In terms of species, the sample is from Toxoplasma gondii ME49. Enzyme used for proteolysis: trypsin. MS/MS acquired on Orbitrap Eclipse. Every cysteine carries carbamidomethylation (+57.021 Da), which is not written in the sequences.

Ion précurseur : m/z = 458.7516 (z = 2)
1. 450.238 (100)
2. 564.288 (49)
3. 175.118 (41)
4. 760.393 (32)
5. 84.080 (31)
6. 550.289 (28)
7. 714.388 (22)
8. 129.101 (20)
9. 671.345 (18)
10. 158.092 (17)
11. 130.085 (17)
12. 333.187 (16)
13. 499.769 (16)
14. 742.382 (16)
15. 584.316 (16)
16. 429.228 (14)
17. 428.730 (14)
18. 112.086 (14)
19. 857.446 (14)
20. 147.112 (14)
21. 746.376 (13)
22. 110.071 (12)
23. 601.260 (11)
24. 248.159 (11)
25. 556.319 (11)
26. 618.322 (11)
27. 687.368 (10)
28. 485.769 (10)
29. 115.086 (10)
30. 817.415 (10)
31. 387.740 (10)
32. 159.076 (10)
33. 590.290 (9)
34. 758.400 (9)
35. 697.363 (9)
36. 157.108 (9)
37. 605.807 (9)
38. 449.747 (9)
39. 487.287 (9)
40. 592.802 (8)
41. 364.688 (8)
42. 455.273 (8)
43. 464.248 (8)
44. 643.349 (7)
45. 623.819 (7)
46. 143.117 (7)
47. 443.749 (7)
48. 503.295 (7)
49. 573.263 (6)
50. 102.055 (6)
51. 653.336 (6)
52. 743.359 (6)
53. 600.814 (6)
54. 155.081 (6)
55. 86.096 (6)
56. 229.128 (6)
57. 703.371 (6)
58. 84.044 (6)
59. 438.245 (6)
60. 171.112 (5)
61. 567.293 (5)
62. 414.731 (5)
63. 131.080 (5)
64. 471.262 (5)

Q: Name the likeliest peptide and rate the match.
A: RGLQESAR, near certain, 99%

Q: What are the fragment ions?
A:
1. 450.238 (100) parent-17(2+)
2. 564.288 (49) unknown
3. 175.118 (41) y1
4. 760.393 (32) y7
5. 84.080 (31) unknown
6. 550.289 (28) unknown
7. 714.388 (22) a7
8. 129.101 (20) unknown
9. 671.345 (18) b6
10. 158.092 (17) y1-17
11. 130.085 (17) unknown
12. 333.187 (16) y3
13. 499.769 (16) unknown
14. 742.382 (16) b7
15. 584.316 (16) b5
16. 429.228 (14) unknown
17. 428.730 (14) unknown
18. 112.086 (14) Imm-R-17
19. 857.446 (14) unknown
20. 147.112 (14) unknown
21. 746.376 (13) unknown
22. 110.071 (12) unknown
23. 601.260 (11) unknown
24. 248.159 (11) unknown
25. 556.319 (11) a5
26. 618.322 (11) unknown
27. 687.368 (10) unknown
28. 485.769 (10) unknown
29. 115.086 (10) unknown
30. 817.415 (10) unknown
31. 387.740 (10) unknown
32. 159.076 (10) unknown
33. 590.290 (9) y5
34. 758.400 (9) unknown
35. 697.363 (9) unknown
36. 157.108 (9) y1-18
37. 605.807 (9) unknown
38. 449.747 (9) parent-18(2+)
39. 487.287 (9) unknown
40. 592.802 (8) unknown
41. 364.688 (8) unknown
42. 455.273 (8) b4
43. 464.248 (8) unknown
44. 643.349 (7) a6
45. 623.819 (7) unknown
46. 143.117 (7) unknown
47. 443.749 (7) unknown
48. 503.295 (7) unknown
49. 573.263 (6) y5-17
50. 102.055 (6) Imm-E
51. 653.336 (6) b6-18
52. 743.359 (6) y7-17
53. 600.814 (6) unknown
54. 155.081 (6) unknown
55. 86.096 (6) Imm-L/I
56. 229.128 (6) y2-17
57. 703.371 (6) y6
58. 84.044 (6) Imm-E-18
59. 438.245 (6) b4-17
60. 171.112 (5) unknown
61. 567.293 (5) b5-17
62. 414.731 (5) unknown
63. 131.080 (5) unknown
64. 471.262 (5) unknown
Further peaks fit a co-eluting peptide: VAQDQVTR, charge 2, m/z 458.75; its peaks: b2 171.112, y4 503.295, y5 618.322, y6 746.376, y7 817.415